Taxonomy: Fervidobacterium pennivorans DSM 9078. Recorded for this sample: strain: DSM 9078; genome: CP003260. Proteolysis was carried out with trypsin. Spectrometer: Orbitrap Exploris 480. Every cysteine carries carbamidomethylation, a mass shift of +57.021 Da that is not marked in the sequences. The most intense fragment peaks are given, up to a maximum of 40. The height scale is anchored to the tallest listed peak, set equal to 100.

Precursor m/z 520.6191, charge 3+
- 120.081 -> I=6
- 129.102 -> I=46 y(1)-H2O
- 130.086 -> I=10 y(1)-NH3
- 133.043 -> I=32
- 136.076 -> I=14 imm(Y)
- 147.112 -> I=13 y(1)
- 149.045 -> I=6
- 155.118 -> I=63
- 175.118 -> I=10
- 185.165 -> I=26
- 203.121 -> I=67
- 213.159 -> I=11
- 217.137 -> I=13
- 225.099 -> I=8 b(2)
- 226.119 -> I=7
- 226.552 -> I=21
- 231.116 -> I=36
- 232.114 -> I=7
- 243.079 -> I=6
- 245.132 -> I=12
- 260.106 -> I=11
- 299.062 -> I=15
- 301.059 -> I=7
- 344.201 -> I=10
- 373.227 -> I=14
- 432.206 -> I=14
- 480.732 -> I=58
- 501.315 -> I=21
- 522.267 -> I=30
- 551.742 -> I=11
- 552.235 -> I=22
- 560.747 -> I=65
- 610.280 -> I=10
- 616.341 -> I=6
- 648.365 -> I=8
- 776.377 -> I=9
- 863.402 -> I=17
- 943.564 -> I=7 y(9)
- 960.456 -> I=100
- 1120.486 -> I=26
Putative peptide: HSTYKPGTIISIDK
Est. probability: 60%
Observed mass: 1558.835 Da
Likely co-fragmented peptide: VMLVCPSCDKPTR/3 at m/z 521.59, with 175.118 [y(1)] | 231.116 [b(2)] | 344.201 [b(3)] | 501.315 [y(4)] | 616.341 [y(5)] | 776.377 [y(6)] | 863.402 [y(7)] | 960.456 [y(8)] | 1120.486 [y(9)]